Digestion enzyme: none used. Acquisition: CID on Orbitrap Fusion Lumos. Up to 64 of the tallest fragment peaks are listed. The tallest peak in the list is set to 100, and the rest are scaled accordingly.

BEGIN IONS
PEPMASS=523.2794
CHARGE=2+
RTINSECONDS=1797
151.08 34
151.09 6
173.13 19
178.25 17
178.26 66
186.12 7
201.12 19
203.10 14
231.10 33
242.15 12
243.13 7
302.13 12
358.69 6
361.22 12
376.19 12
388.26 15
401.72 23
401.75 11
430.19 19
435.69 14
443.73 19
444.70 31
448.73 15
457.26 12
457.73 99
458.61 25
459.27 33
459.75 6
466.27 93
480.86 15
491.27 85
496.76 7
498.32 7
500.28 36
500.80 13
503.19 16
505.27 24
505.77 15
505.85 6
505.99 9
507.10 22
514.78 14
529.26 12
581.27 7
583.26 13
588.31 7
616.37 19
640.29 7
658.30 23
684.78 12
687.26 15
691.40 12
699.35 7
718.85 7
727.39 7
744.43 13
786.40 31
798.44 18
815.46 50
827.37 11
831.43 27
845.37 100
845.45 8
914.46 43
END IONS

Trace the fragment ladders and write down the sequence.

From precursor m/z 523.2794 and charge 2+, the neutral mass comes to 1044.544 Da.

y series, C-terminal end first, starting from the mass of water plus a proton (19.018):
y? 388.26: +369.24 = an unassigned stretch
y? 616.37: +228.11 = a gap that fits D + L/I, or E + V, or M + P (order open)
y? 744.43: +128.06 = Q
y? 815.46: +71.03 = A
Remainder from the last y ion to MH+: 230.09 = a gap that fits E + T, or M + V (order open)

b ladder (N-terminus first), start = proton (1.007):
b2 231.10: +230.09 = a gap that fits E + T, or M + V (order open)
b3 302.13: +71.03 = A
b4 430.19: +128.06 = Q
b5 529.26: +99.07 = V
b6 658.30: +129.04 = E
b7 786.40: +128.10 = K
b8 914.46: +128.06 = Q
Delta mass, final b ion to full peptide (MH+ minus water): 113.08 = L/I

Reading, N- to C-terminus: <gap 230.09>AQVEKQL (unresolved stretches are given as masses). L = Leu or Ile.

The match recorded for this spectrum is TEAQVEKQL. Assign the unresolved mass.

230.09 = TE (calculated 230.090)
Its calculated mass is 1044.545 Da, and the precursor gives 1044.544.

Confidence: 0.99
Marked peaks:
- b8(2+), 457.73
- y7, 815.46
- b8, 914.46
- y4-NH3, 500.28
- b2, 231.10
- b7, 786.40
- b6, 658.30
- y5, 616.37
- b4, 430.19
- y7-NH3, 798.44
- b8-H2O(2+), 448.73
- y3, 388.26
- a2, 203.10
- y6, 744.43
- y2-H2O, 242.15
- b3, 302.13
- b5, 529.26
- y2-NH3, 243.13
- y6-NH3, 727.39
- b6-H2O, 640.29